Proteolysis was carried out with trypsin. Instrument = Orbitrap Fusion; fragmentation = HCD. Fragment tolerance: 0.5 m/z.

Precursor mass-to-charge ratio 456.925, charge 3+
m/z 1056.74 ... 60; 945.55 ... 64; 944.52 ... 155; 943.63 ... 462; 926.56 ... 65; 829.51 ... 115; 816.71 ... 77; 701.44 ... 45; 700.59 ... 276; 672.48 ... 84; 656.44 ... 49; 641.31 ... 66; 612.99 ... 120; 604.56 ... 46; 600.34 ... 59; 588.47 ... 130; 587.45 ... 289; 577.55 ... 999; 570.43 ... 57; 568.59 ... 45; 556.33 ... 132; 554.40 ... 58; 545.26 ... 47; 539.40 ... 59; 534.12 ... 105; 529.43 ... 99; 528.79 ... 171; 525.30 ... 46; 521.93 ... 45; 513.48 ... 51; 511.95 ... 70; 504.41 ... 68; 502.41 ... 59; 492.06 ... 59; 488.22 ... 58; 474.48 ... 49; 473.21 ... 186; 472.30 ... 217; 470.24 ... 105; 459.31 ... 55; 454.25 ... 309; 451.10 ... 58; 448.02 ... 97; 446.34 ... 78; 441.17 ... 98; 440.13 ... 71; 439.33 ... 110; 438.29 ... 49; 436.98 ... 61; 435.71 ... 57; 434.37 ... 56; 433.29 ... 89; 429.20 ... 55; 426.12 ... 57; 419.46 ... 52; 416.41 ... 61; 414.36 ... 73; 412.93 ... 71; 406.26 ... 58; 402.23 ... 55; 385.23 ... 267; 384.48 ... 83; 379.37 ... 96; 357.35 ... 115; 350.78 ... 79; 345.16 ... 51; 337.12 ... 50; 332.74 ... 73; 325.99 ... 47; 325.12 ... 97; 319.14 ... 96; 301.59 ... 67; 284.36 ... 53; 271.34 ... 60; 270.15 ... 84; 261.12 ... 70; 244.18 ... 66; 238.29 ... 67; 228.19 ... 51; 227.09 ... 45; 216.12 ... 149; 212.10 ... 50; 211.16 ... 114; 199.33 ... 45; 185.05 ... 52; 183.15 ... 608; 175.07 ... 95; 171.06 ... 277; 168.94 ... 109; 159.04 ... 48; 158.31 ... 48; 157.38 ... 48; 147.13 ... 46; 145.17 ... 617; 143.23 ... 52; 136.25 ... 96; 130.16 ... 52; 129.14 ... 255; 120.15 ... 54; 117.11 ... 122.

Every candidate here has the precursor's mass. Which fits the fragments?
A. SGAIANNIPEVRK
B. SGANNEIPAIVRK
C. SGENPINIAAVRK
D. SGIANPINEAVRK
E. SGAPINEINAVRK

The answer is E, SGAPINEINAVRK. b and y ions with a match: 7 for A, 7 for B, 6 for C, 10 for D and 17 for E.

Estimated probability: 99%
Interpreted peaks: 117.11: a2; 129.14: y1-H2O; 145.17: b2; 147.13: y1; 216.12: b3; 350.78: y6²⁺; 472.30: y8²⁺; 528.79: y9²⁺; 534.12: b11²⁺; 570.43: y5-NH3; 577.55: y10²⁺; 587.45: y5; 588.47: y5 iso1; 612.99: y11²⁺; 700.59: y6; 701.44: y6 iso1; 829.51: y7; 943.63: y8; 944.52: y8 iso1; 1056.74: y9